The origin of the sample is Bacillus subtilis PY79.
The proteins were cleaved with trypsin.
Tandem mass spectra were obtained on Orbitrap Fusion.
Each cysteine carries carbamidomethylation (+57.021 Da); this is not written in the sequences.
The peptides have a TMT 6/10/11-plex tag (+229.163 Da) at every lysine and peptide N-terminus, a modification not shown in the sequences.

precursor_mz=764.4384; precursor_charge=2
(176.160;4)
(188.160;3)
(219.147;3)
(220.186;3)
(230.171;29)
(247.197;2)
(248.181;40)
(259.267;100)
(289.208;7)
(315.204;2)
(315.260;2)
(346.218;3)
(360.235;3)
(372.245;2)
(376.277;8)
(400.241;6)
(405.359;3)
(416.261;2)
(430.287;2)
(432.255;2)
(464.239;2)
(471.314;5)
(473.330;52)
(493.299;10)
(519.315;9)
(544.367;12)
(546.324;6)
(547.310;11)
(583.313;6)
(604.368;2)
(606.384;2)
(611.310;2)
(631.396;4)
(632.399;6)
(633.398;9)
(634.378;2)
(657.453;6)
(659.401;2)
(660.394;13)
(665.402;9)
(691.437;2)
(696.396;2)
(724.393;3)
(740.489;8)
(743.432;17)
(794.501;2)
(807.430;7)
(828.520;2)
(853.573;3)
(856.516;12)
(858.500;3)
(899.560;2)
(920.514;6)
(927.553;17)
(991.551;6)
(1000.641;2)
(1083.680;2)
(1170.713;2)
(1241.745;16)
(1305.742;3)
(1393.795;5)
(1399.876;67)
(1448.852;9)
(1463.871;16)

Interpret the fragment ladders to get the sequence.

Precursor m/z = 764.4384, charge = 2+, neutral mass = 1526.862 Da.

y series, C-terminal residue first, counted from water plus a proton (19.018):
y1 376.277: +357.259 = K(+229.16)
y2 473.330: +97.053 = P
y3 544.367: +71.037 = A
y4 657.453: +113.086 = L/I
Remainder from the last y ion to MH+: 870.42 = a gap that this step does not resolve

b ions in order from the N-terminus, measured from a proton (1.007):
b2 464.239: +463.232 = a gap that may be M(+15.99) + S, after taking off the terminal +229.16 (this step gives no order)
b3 611.310: +147.071 = F
b4 724.393: +113.083 = L/I

b 724.393 plus y 657.453 differs from the neutral mass plus two protons by 147.03 = M(+15.99)

The steps fix [gap 463.232]FLM[Oxidation]LAPK, where a mass stands for residues that they leave open. Any L could be I.

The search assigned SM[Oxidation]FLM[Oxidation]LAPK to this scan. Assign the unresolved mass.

- [TMT6plex]-SM[Oxidation]: calculated 463.230, observed 463.232
Peptide mass: 1526.861 Da (calculated).

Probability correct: 99%
Identified fragments:
ion	m/z
y1 +K	376.277
y2 +P	473.330
y3 +A	544.367
y4 +L	657.453
b2 +SM[Oxidation]	464.239
b3 +F	611.310
b4 +L	724.393
y5-CH4SO	740.489
y6-CH4SO	853.573
y7-CH4SO	1000.641
b2-CH4SO	400.241
b3-CH4SO	547.310
b4-CH4SO	660.394
b5-CH4SO	807.430
b6-CH4SO	920.514
b7-CH4SO	991.551
a1	289.208
a3	583.313
a4	696.396
intact tag	230.171